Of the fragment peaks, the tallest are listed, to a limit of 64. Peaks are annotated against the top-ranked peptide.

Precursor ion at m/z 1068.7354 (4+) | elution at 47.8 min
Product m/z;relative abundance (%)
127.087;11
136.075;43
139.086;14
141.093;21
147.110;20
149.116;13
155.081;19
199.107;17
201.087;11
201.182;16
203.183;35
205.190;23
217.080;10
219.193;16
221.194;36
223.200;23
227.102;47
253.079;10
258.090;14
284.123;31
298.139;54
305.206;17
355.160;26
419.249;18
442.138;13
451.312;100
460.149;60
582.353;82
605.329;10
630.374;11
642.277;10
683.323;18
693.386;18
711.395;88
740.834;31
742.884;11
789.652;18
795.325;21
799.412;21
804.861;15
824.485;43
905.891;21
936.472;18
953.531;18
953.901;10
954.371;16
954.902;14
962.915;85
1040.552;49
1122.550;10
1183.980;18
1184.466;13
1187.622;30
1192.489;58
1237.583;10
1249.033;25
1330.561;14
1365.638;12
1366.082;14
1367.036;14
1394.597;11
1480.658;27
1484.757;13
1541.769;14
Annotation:
- 451.312: y1+ +K[iTRAQ8plex]
- 582.353: y2+ +M
- 711.395: y3+ +E
- 824.485: y4+ +I
- 953.531: y5+ +E
- 1040.552: y6+ +S
- 1187.622: y7+ +F
- 1484.757: y10+ +PEA
- 742.884: y10++
- 1541.769: y11+ +G
- 419.249: b1+ +[iTRAQ8plex]-N
- 605.329: b2+ +W
- 799.412: b4+ +GH
- 936.472: b5+ +H
- 1122.550: b6+ +W
- 1365.638: b8+ +NE
- 683.323: b8++
- 1480.658: b9+ +N[Deamidated]
- 740.834: b9++
- 804.861: b11++ +GA
- 905.891: b13++ +SD
- 962.915: b14++ +N
- 642.277: b14+++
- 1192.489: b18++
- 795.325: b18+++
- 1249.033: b19++ +I
- 1330.561: b20++ +Y
- 1366.082: b21++ +A
- 1394.597: b22++ +G
- 693.386: y3-H2O+
- 953.901: b14-H2O++
- 1183.980: b18-NH3++
- 127.087: internal-GP-CO
- 155.081: internal-GP
- 199.107: internal-PE-CO
- 201.087: internal-EA
- 217.080: internal-SE
- 227.102: internal-PE
- 258.090: internal-PC[Carbamidomethyl]
- 284.123: internal-GPE
- 298.139: internal-PEA
- 355.160: internal-AGPE
- 460.149: internal-PC[Carbamidomethyl]SD
- 136.075: imm Y
Candidate sequences:
1. [iTRAQ8plex]-NWGHHWNEN[Deamidated]GASDNPC[Carbamidomethyl]SDIYAGPEAFSEIEMK[iTRAQ8plex] (near certain)
PTMs: an iTRAQ 8-plex tag on the N-terminus, deamidation on N9, carbamidomethylation on C16 and an iTRAQ 8-plex tag on K32 | Formula: C172[13C]14H267N49[15N]2O61S2 | Precursor mass error: -2.0 ppm | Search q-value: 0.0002

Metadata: Sample: Penaeus vannamei. Conditions of this sample: material: hepatopancreas; treatment: white spot syndrome virus infection; time: 12 h post infection. The digestion used trypsin. The instrument used was Q Exactive HF.